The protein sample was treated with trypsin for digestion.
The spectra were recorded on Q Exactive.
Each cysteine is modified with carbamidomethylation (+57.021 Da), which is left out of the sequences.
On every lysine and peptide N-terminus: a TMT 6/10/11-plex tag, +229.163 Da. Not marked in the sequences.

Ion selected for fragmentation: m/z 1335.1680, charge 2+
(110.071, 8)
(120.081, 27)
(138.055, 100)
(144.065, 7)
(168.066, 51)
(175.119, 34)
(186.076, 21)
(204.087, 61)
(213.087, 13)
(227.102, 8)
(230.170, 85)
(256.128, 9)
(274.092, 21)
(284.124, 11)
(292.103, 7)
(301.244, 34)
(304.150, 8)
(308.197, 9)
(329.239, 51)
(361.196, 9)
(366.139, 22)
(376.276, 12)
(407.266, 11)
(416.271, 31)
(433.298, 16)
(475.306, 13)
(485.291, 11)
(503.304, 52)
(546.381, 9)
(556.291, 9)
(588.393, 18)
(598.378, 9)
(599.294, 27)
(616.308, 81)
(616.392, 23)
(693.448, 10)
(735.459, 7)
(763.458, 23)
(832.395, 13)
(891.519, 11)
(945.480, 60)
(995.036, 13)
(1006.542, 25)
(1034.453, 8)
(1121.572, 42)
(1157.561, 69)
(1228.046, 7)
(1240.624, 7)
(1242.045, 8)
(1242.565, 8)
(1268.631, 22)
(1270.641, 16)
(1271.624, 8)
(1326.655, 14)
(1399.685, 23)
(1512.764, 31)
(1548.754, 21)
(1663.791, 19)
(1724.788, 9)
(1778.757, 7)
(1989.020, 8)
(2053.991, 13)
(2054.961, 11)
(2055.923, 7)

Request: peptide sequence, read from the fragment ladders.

The precursor is at m/z 1335.1680, its charge is 2+, and its neutral mass is 2668.321 Da.

For the y series, read from the C-terminus and start from water plus a proton (19.018):
y1 175.119: +156.101 = R
y2 361.196: +186.077 = W
y? 832.395: +471.199 = an unresolved gap
y? 945.480: +113.085 = L/I
y? 1157.561: +212.081 = a gap, perhaps D + P
y? 1270.641: +113.080 = L/I
y? 1548.754: +278.113 = a gap, perhaps F + M
y? 1663.791: +115.037 = D
Spacing between the final y ion and MH+: 1005.54 = an unresolved gap

b ladder, starting at 1.007 for a proton, read from the N-terminus:
b1 329.239: +328.232 = V with the terminal +229.16
b2 416.271: +87.032 = S
b3 503.304: +87.033 = S
b4 616.392: +113.088 = L/I
b5 763.458: +147.066 = F
b6 891.519: +128.061 = Q
b7 1006.542: +115.023 = D
b8 1121.572: +115.030 = D
b9 1268.631: +147.059 = F
b10 1399.685: +131.054 = M
b11 1512.764: +113.079 = L/I
b? 2053.991: +541.227 = an unresolved gap

Between the cleavages of b 2053.991 and y 832.395, by the precursor mass: 216.05 = an unresolved gap
Between the cleavages of b 2053.991 and y 361.196, by the precursor mass: 255.15 = an unresolved gap

Combined: VSSLFQDDFML[gap 212.081]L[gap 216.05][gap 255.15]WR. These steps give only the mass of each gap. L is written for L/I.

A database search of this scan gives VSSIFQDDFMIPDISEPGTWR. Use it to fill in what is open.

212.081 Da is PD, whose residues add up to 212.080.
216.05 Da is SE, whose residues add up to 216.075.
255.15 Da is PGT, whose residues add up to 255.122.
Its calculated mass is 2668.305 Da, and the precursor gives 2668.321.

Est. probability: 0.90
Assigned peaks: 230.170 (whole tag) | 1157.561 (y10) | 945.480 (y8) | 503.304 (b3) | 329.239 (b1) | 1121.572 (b8) | 301.244 (a1) | 175.119 (y1) | 1512.764 (b11) | 416.271 (b2) | 599.294 (y5-NH3) | 120.081 (imm F) | 1006.542 (b7) | 1399.685 (b10) | 763.458 (b5) | 616.392 (b4) | 1268.631 (b9) | 1548.754 (y13) | 1663.791 (y14) | 588.393 (a4) | 1270.641 (y11) | 1326.655 (precursor-NH3^2) | 213.087 (PD internal) | 2053.991 (b16) | 475.306 (a3) | 832.395 (y7) | 891.519 (b6) | 284.124 (EPG internal) | 485.291 (b3-H2O) | 256.128 (PGT internal) | 361.196 (y2) | 598.378 (b4-H2O) | 227.102 (EP internal) | 735.459 (a5)